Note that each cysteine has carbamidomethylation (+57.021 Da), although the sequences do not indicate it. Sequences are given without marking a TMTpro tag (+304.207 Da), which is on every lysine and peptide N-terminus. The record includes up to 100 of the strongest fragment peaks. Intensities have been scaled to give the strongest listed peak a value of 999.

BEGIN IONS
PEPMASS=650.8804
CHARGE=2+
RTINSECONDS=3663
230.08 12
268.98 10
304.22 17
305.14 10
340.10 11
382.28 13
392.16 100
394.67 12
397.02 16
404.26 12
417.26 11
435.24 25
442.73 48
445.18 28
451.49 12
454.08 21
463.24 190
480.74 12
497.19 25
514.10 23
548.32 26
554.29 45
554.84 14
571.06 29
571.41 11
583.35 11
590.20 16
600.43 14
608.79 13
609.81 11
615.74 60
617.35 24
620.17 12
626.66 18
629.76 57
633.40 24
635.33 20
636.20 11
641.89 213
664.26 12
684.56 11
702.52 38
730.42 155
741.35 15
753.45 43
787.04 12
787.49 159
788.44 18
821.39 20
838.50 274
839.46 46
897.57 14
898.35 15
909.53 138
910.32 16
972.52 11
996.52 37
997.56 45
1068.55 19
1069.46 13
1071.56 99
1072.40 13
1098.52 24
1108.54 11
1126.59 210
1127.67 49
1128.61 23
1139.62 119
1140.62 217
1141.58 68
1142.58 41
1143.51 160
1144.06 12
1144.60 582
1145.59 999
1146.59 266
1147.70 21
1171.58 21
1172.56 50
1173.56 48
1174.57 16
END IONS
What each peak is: 838.50 -> y8, 909.53 -> y9 +A, 392.16 -> b1 +S, 463.24 -> b2 +A, 617.35 -> b4 +PG, 730.42 -> b5 +L, 787.49 -> b6 +G, 997.56 -> b8 +PL, 1126.59 -> b9 +E, 497.19 -> y4-NH3, 554.29 -> y5-NH3, 445.18 -> b2-H2O, 435.24 -> a2, 641.89 -> parent-H2O++, 788.44 -> b6 13C, 839.46 -> y8 13C, 1127.67 -> b9 13C
Best candidate: SAPGLGPLER - 99%
Chemical formula: C51[13C]7H98N14[15N]2O17
Calculated monoisotopic mass: 1299.7471 Da
Share of listed intensity explained: 32%
Bond coverage: 7 of 9
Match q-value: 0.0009
Organism: Streptomyces formicae
Neutral mass: 1299.746 Da

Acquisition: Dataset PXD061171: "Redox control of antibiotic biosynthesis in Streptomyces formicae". Organism(s): Streptomyces formicae. Sample details: material: whole-cell biomass; medium: SFM agar; time: 5 days growth. Protease used: trypsin. Instrument used: Orbitrap Eclipse. Fragmentation used: CID. Fragment m/z values are accurate only to about 0.5.